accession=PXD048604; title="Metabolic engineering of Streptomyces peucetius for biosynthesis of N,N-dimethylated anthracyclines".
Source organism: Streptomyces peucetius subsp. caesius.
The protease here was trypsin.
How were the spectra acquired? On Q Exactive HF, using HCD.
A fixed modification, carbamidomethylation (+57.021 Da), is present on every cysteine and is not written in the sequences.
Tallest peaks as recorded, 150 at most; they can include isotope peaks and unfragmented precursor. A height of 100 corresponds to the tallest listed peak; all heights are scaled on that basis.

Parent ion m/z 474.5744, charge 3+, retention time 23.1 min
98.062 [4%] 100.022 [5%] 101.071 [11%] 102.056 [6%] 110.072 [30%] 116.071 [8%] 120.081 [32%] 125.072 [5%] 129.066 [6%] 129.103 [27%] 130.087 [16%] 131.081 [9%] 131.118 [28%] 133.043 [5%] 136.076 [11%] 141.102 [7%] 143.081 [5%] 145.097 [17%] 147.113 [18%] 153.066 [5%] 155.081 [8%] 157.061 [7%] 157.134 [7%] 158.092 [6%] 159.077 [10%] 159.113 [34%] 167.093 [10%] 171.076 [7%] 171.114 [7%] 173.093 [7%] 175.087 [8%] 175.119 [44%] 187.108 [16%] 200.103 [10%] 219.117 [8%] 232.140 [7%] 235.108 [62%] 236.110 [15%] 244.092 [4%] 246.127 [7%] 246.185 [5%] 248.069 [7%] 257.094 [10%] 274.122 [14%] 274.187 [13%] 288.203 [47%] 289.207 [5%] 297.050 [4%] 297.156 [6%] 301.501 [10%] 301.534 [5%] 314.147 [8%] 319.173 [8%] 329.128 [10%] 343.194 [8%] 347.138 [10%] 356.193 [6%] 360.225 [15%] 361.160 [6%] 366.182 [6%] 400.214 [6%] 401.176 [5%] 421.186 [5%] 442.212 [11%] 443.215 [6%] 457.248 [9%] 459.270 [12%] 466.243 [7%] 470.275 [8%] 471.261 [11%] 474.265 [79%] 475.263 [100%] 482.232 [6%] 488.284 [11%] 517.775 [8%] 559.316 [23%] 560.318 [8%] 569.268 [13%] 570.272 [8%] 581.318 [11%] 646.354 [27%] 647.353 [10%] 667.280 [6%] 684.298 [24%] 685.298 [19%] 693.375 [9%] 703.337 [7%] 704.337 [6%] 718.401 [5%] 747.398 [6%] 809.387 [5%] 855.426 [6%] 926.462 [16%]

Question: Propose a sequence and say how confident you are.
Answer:
* LCSVAGSTSAQNVK: 99%

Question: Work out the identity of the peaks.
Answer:
mz,ion
101.071,Imm-Q
129.103,y(1)-H2O
130.087,y(1)-NH3
133.043,Imm-C(cam)
147.113,y(1)
246.127,a(2)
246.185,y(2)
274.122,b(2)
343.194,y(3)-NH3
360.225,y(3)
442.212,b(4)-H2O
443.215,b(4)-H2O 13C
470.275,y(4)-H2O
471.261,y(4)-NH3
488.284,y(4)
559.316,y(5)
560.318,y(5) 13C
646.354,y(6)
647.353,y(6) 13C
747.398,y(7)

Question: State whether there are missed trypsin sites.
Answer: No, none.

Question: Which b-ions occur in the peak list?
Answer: b2.